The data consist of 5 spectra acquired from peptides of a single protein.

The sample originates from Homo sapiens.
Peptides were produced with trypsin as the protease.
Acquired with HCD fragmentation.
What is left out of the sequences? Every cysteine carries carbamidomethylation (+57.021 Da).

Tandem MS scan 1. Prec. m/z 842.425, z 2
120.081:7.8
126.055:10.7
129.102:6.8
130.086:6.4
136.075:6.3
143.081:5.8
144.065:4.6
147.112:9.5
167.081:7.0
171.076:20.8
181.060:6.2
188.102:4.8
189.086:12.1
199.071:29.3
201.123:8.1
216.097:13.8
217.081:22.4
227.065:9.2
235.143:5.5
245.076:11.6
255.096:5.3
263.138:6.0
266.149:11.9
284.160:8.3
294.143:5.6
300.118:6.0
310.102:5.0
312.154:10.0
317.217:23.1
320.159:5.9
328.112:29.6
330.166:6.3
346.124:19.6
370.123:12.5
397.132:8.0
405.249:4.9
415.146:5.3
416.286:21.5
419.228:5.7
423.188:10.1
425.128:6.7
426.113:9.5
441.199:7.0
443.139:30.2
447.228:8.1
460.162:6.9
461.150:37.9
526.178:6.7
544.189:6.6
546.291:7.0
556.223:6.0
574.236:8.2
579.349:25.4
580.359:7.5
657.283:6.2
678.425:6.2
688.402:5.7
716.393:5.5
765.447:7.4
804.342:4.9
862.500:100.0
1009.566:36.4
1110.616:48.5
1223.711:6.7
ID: N(+0.98)TEDITFPSVYVGLK (0.99)
Fragment annotation: {"y1": 147.11, "y3": 317.22, "y4": 416.29, "y5": 579.35, "y7": 765.45, "y8": 862.50, "y9": 1009.57, "y10": 1110.62, "y11": 1223.71, "b2": 217.08, "b3": 346.12, "b4": 461.15, "b5": 574.24, "y1-H2O": 129.10, "y1-NH3": 130.09, "b2-H2O": 199.07, "b3-H2O": 328.11, "b4-H2O": 443.14, "b5-H2O": 556.22, "b7-H2O": 804.34, "a2": 189.09, "int ED-H2O": 227.07, "int VY-CO": 235.14, "int ED": 245.08, "int VY": 263.14, "int PSV-H2O": 266.15, "int PSV": 284.16, "int DIT-H2O": 312.15, "int YVG": 320.16, "int DIT": 330.17, "int VYVG": 419.23, "int PSVYV": 546.29, "imm(F)": 120.08, "imm(Y)": 136.08}

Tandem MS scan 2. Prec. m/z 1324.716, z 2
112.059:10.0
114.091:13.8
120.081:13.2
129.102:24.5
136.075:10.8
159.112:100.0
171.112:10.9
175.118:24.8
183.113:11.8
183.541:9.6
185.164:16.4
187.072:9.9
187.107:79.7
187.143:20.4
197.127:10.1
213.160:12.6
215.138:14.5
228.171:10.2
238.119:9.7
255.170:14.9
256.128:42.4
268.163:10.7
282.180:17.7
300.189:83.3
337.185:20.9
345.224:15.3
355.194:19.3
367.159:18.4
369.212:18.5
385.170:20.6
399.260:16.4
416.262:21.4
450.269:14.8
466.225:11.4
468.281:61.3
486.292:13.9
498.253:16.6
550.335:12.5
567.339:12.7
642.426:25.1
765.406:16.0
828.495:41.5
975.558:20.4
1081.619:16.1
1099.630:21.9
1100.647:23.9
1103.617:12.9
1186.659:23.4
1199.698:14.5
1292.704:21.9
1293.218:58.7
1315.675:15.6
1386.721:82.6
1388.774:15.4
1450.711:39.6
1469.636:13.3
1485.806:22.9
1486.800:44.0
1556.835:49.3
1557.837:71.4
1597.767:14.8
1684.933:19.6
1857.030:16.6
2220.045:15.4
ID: SVLVSVSEVKAVAEM(+15.99)QFGELLAAVR (0.99)
Fragment annotation: {"y1": 175.12, "y3": 345.22, "y4": 416.26, "y6": 642.43, "y8": 828.50, "y9": 975.56, "y10": 1103.62, "y13": 1450.71, "b2": 187.11, "b3": 300.19, "b4": 399.26, "b5": 486.29, "b11": 1099.63, "y11-CH4SO": 1186.66, "y14-CH4SO": 1485.81, "y15-CH4SO": 1556.84, "y16-CH4SO": 1684.93, "b3-H2O": 282.18, "b5-H2O": 468.28, "b6-H2O": 567.34, "b11-H2O": 1081.62, "a2": 159.11, "int AV": 171.11, "int VL-CO": 185.16, "int GE": 187.07, "int VL": 213.16, "int VK": 228.17, "imm(F)": 120.08, "y15-CH4SO 13C": 1557.84}

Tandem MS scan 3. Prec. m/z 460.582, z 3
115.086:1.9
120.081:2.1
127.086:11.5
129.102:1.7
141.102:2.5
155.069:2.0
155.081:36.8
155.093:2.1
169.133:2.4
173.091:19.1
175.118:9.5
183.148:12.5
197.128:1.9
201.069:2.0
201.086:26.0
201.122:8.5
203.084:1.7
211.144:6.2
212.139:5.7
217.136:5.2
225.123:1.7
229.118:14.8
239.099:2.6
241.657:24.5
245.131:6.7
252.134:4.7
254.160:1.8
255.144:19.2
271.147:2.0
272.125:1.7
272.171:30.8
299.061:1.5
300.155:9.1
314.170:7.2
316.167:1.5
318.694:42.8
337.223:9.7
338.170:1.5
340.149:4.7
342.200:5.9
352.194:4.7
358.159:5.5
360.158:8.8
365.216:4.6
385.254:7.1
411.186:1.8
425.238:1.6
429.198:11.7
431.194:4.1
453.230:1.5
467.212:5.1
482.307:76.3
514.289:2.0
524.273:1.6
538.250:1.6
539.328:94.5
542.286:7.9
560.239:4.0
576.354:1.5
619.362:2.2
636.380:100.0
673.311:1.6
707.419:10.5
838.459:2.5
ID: AELDLMAPGPLPR (0.99)
Fragment annotation: {"y1": 175.12, "y2": 272.17, "y3": 385.25, "y4": 482.31, "y4^2": 241.66, "y5": 539.33, "y6": 636.38, "y6^2": 318.69, "y7": 707.42, "y8": 838.46, "b2": 201.09, "b3": 314.17, "b4": 429.20, "b5": 542.29, "y2-H2O": 254.16, "y2-NH3": 255.14, "b4-H2O": 411.19, "b5-H2O": 524.27, "a2": 173.09, "a5": 514.29, "int PG-CO": 127.09, "int PG": 155.08, "int PL-CO": 183.15, "int LD-CO": 201.12, "int MA": 203.08, "int PL": 211.14, "int LM-CO": 217.14, "int LD": 229.12, "int LM": 245.13, "int PGP": 252.13, "int LMA": 316.17, "int ELD-H2O": 340.15, "int LDL": 342.20, "int ELD": 358.16, "int DLM": 360.16, "int PGPL": 365.22, "int DLMA": 431.19}

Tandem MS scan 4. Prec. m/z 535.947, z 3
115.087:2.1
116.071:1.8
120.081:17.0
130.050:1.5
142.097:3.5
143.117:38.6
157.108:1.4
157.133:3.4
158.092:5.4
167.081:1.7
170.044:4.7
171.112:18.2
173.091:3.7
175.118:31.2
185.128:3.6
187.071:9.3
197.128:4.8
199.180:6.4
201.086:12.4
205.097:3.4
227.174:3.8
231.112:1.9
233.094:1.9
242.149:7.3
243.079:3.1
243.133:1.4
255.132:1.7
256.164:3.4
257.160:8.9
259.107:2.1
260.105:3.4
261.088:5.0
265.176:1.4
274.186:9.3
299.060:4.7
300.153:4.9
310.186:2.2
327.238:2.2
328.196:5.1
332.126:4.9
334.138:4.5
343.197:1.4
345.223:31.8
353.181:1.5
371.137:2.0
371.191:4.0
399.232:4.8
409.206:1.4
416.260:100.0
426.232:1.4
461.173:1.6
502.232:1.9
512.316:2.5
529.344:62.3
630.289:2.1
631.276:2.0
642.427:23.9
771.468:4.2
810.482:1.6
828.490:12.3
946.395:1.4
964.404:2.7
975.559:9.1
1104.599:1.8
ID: AVAEMQ(+0.98)FGELLAAVR (0.99)
Fragment annotation: {"y1": 175.12, "y2": 274.19, "y3": 345.22, "y4": 416.26, "y5": 529.34, "y5^2": 265.18, "y6": 642.43, "y7": 771.47, "y8": 828.49, "y9": 975.56, "y10": 1104.60, "b2": 171.11, "b3": 242.15, "b4": 371.19, "b5": 502.23, "b6": 631.28, "b9": 964.40, "y1-H2O": 157.11, "y1-NH3": 158.09, "y2-NH3": 257.16, "y3-NH3": 328.20, "y4-NH3": 399.23, "y5-NH3": 512.32, "y8-H2O": 810.48, "b4-H2O": 353.18, "b9-H2O": 946.40, "a2": 143.12, "a4": 343.20, "int LA-CO": 157.13, "int AE-CO": 173.09, "int LA": 185.13, "int GE": 187.07, "int LL-CO": 199.18, "int AE": 201.09, "int FG": 205.10, "int LL": 227.17, "int EM-CO": 233.09, "int EM-H2O": 243.08, "int EL": 243.13, "int LAA": 256.16, "int EM": 261.09, "int VAE": 300.15, "int AEM": 332.13, "int Q(+0.98)FG": 334.14, "imm(F)": 120.08}

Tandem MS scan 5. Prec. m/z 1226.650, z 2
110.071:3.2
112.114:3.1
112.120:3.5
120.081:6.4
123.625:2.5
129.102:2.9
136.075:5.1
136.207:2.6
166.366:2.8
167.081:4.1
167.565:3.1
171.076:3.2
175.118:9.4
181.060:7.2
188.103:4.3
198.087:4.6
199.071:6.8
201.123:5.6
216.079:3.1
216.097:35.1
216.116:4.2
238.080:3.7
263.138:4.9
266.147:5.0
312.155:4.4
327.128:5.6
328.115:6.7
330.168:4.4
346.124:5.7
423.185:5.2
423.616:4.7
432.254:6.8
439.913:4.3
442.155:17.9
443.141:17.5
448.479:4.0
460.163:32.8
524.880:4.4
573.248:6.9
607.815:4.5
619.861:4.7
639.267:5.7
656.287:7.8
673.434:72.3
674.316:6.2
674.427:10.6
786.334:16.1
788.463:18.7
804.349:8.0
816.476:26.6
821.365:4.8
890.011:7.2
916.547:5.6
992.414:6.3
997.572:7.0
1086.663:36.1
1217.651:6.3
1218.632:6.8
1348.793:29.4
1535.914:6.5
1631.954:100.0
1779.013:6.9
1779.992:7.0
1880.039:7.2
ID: NTEDITFPSVYVGLKDKLSGIR (0.99)
Fragment annotation: {"y1": 175.12, "y4": 432.25, "y6": 673.43, "y7": 788.46, "y8": 916.55, "y10": 1086.66, "y12": 1348.79, "y15": 1631.95, "y15^2": 816.48, "y16": 1779.01, "y16^2": 890.01, "y17": 1880.04, "b2": 216.10, "b4": 460.16, "b5": 573.25, "b7": 821.37, "b2-H2O": 198.09, "b2-NH3": 199.07, "b3-H2O": 327.13, "b3-NH3": 328.12, "b4-H2O": 442.16, "b4-NH3": 443.14, "b6-H2O": 656.29, "b7-NH3": 804.35, "a2": 188.10, "precursor-H2O^2": 1217.65, "int LS": 201.12, "int VY": 263.14, "int TED": 346.12, "imm(F)": 120.08, "imm(Y)": 136.08}

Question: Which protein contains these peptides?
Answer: Tripartite motif-containing protein 16 (TRIM16, O95361).

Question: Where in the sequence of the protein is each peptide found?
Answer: AELDLMAPGPLPR (2-14), SVLVSVSEVKAVAEMQFGELLAAVR (203-227), AVAEMQFGELLAAVR (213-227), NTEDITFPSVYVGLK (290-304), NTEDITFPSVYVGLKDKLSGIR (290-311).

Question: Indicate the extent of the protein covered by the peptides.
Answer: In residues: 60 of 564, or 11%.